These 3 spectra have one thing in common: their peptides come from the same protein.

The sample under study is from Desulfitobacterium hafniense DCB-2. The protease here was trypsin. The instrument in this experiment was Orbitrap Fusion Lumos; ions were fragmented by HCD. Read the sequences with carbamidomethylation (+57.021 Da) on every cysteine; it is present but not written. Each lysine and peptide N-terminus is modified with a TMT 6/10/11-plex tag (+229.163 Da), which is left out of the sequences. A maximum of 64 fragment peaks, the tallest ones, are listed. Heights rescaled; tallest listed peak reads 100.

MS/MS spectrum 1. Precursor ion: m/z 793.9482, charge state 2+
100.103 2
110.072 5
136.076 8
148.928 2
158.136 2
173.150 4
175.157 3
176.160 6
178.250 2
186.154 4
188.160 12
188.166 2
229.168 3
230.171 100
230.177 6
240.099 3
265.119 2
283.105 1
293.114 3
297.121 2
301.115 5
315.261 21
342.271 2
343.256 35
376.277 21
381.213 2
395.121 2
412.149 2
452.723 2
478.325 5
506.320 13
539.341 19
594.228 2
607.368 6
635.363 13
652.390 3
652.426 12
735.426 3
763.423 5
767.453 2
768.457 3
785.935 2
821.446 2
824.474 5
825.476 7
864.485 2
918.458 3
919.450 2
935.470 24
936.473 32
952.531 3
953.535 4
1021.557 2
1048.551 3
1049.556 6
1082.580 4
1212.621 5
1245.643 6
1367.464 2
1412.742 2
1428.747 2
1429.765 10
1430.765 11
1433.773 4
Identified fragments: y1 at 376.277; y2 at 539.341; y3 at 652.426; y4 at 767.453; y5 at 824.474; y6 at 952.531; b1 at 343.256; b2 at 506.320; b3 at 635.363; b4 at 763.423; b6 at 935.470; b7 at 1048.551; a1 at 315.261; a2 at 478.325; a3 at 607.368; a4 at 735.426; internal YE-CO at 265.119; internal YE at 293.114; internal QGD at 301.115; imm. Y at 136.076; intact tag at 230.171
Assignment: LYEQGDIYK (prob. 99%)

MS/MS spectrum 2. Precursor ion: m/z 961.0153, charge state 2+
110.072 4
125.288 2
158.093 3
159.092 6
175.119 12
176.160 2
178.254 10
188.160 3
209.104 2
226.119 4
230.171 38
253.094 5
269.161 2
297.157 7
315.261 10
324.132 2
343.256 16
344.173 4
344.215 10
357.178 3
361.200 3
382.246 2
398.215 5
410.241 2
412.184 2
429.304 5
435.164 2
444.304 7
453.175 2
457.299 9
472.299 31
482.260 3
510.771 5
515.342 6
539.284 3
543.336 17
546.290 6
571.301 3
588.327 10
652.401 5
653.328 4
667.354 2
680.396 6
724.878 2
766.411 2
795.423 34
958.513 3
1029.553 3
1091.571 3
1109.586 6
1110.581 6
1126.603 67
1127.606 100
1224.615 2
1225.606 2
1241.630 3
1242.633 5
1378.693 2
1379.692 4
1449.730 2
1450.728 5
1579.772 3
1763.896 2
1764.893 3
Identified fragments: y1 at 175.119; y2 at 361.200; y4 at 588.327; y8 at 958.513; y9 at 1029.553; y10 at 1126.603; y11 at 1241.630; y12 at 1378.693; y13 at 1449.730; b1 at 343.256; b2 at 472.299; b3 at 543.336; b4 at 680.396; b5 at 795.423; b7(2+) at 482.260; b8(2+) at 510.771; b9 at 1091.571; b9(2+) at 546.290; b11(2+) at 667.354; y1-NH3 at 158.093; y2-NH3 at 344.173; y4-NH3 at 571.301; y10-NH3 at 1109.586; y11-NH3 at 1224.615; a1 at 315.261; a2 at 444.304; a3 at 515.342; a4 at 652.401; internal AH at 209.104; internal PAG at 226.119; internal HD at 253.094; internal PAGA at 297.157; internal AHD at 324.132; internal LEN at 357.178; internal PAGAL at 410.241; internal EAHD at 453.175; internal PAGALE at 539.284; imm. H at 110.072; imm. W at 159.092; intact tag at 230.171; y10-NH3 M+1 at 1110.581
Assignment: LEAHDPAGALENLWR (prob. 99%)

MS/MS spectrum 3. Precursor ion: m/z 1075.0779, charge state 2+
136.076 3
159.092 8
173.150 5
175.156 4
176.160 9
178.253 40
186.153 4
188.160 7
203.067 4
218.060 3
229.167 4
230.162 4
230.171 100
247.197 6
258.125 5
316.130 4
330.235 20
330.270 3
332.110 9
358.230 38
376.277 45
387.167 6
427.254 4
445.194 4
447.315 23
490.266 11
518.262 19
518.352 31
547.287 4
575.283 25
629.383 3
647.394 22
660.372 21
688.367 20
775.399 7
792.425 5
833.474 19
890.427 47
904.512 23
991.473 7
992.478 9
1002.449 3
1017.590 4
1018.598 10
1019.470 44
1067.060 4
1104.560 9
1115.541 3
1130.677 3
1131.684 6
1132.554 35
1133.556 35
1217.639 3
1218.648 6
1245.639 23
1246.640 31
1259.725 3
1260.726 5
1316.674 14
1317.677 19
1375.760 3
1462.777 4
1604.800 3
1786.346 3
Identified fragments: y1 at 376.277; y2 at 447.315; y3 at 518.352; y4 at 647.394; y5 at 833.474; y6 at 904.512; y7 at 1017.590; y8 at 1130.677; y9 at 1259.725; b1 at 358.230; b2 at 518.262; b3 at 575.283; b4 at 688.367; b5 at 775.399; b6 at 890.427; b7 at 1019.470; b8 at 1132.554; b9 at 1245.639; b10 at 1316.674; y4-H2O at 629.383; b7-NH3 at 1002.449; a1 at 330.235; a2 at 490.266; a3 at 547.287; a4 at 660.372; a7 at 991.473; a8 at 1104.560; a9 at 1217.639; internal SD at 203.067; internal CG at 218.060; internal AW at 258.125; internal WE at 316.130; internal SDE at 332.110; internal AWE at 387.167; internal ELLA at 427.254; internal ISDE at 445.194; imm. W at 159.092; intact tag at 230.171; a7 M+1 at 992.478; b8 M+1 at 1133.556; b9 M+1 at 1246.640; b10 M+1 at 1317.677
Assignment: QCGISDELLAWEAAK (prob. 99%)

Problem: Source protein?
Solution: Methionine--tRNA ligase (metG, B8FY31).

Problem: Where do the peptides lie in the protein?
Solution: LYEQGDIYK (109-117), LEAHDPAGALENLWR (398-412), QCGISDELLAWEAAK (471-485).

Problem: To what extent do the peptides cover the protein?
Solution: 39 of 647 amino acid residues (6%).